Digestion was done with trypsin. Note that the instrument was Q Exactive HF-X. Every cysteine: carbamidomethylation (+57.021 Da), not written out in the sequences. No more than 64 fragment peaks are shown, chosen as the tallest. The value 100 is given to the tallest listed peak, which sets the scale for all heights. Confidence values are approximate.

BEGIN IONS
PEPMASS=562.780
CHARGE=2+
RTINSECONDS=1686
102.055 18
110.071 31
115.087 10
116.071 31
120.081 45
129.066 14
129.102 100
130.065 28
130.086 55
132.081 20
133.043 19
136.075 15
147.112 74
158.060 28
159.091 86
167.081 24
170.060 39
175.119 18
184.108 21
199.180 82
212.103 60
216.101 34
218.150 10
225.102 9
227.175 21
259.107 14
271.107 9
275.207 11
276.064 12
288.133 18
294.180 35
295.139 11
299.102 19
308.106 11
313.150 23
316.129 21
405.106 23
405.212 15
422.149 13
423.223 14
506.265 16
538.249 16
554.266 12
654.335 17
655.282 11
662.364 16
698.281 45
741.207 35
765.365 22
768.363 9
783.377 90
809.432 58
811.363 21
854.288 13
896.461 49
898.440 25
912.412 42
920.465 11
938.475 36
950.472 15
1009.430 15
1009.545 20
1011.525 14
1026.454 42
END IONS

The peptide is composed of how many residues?
The peptide has 8 residues.

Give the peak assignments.
imm E at 102.055, imm F at 120.081, y1-H2O at 129.102, y1-NH3 at 130.086, imm C(cam) at 133.043, y1 at 147.112, imm W at 159.091, y2 at 275.207, a2 at 288.133, b2 at 316.129, internal-FCN at 422.149, parent-NH3^2 at 554.266, y5 at 662.364, y6 at 809.432, y7-H2O at 920.465, y7 at 938.475

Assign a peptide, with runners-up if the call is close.
WEFCNLKK, probability 0.99

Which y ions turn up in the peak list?
y1, y2, y5, y6 and y7.

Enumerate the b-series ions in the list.
b2.

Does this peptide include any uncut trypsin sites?
1; cleavage was missed after K7.

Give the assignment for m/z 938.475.
The peak at m/z 938.475 is the ion y7, which here means the last 7 residues (EFCNLKK), charge 1+.